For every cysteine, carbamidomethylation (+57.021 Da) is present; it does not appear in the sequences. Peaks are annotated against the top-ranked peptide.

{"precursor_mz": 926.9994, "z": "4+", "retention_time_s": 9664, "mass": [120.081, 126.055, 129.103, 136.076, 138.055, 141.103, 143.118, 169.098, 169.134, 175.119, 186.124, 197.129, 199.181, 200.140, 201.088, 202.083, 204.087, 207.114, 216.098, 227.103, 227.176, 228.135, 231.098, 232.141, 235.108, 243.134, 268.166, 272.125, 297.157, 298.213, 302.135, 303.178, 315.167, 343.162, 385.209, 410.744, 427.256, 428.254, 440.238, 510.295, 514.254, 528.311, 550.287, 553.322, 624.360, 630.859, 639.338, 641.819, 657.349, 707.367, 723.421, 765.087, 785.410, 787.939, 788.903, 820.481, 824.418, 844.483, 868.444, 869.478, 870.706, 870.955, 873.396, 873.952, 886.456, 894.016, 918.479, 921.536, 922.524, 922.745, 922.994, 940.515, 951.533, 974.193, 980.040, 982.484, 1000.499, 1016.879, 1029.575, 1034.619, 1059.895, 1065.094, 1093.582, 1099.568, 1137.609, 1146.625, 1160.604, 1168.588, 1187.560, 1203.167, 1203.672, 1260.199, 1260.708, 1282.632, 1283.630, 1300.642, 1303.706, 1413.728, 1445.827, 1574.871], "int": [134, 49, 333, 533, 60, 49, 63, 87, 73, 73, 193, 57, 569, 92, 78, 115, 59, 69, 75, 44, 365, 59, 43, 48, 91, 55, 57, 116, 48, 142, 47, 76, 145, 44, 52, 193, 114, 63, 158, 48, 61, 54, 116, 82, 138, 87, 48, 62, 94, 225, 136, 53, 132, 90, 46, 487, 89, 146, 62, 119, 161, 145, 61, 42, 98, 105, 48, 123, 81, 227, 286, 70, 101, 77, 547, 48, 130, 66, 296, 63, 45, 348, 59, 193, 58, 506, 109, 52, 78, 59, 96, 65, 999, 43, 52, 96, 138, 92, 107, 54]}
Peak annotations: 175.119 y(1)+; 232.141 y(2)+; 303.178 y(3)+; 440.238 y(4)+; 553.322 y(5)+; 624.360 y(6)+; 820.481 y(8)+; 410.744 y(8)++; 921.536 y(9)+; 1034.619 y(10)+; 1260.708 y(12)+; 630.859 y(12)++; 1445.827 y(14)+; 1574.871 y(15)+; 787.939 y(15)++; 844.483 y(16)++; 894.016 y(17)++; 951.533 y(18)++; 980.040 y(19)++; 1029.575 y(20)++; 1065.094 y(21)++; 1146.625 y(22)++; 1203.167 y(23)++; 1260.199 y(24)++; 1303.706 y(25)++; 869.478 y(25)+++; 940.515 y(27)+++; 974.193 y(28)+++; 1016.879 y(29)+++; 1059.895 y(30)+++; 1093.582 y(31)+++; 227.176 b(2)+; 298.213 b(3)+; 427.256 b(4)+; 657.349 b(6)+; 785.410 b(7)+; 886.456 b(8)+; 1000.499 b(9)+; 1099.568 b(10)+; 1300.642 b(12)+; 1413.728 b(13)+; 1137.609 y(22)-H2O++; 510.295 b(5)-H2O+; 639.338 b(6)-H2O+; 868.444 b(8)-H2O+; 982.484 b(9)-H2O+; 1168.588 b(11)-H2O+; 1282.632 b(12)-H2O+; 199.181 a(2)+; 922.745 prec-NH3++++; 169.134 int. PV-CO; 186.124 int. GK; 197.129 int. PV; 200.140 int. NI-CO; 201.088 int. AE; 202.083 int. SN; 207.114 int. YA-CO; 216.098 int. TN; 227.103 int. PE; 228.135 int. NI; 231.098 int. ET; 235.108 int. YA; 243.134 int. LE; 268.166 int. PVA; 272.125 int. VGD; 297.157 int. TNV-H2O; 302.135 int. AET; 315.167 int. TNV; 343.162 int. AVGD; 385.209 int. GDVL; 428.254 int. LEGK; 136.076 imm. Y; 922.994 prec-NH3++++ iso1; 1203.672 y(23)++ iso1; 1283.630 b(12)-H2O+ iso1
Peptide candidates:
  IIAETEQTNVSNIYAVGDVLEGKPELTPVAIHAGR 99%
Backbone bonds with an ion: 30 of 34 | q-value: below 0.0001

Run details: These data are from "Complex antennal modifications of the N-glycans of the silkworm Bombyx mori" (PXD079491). Organism: Bombyx mori. Sample conditions: extract: HILIC glycopeptide enrichment, trypsin in-solution digest. Enzymatic digestion was performed using trypsin. Setup: Q Exactive HF, HCD.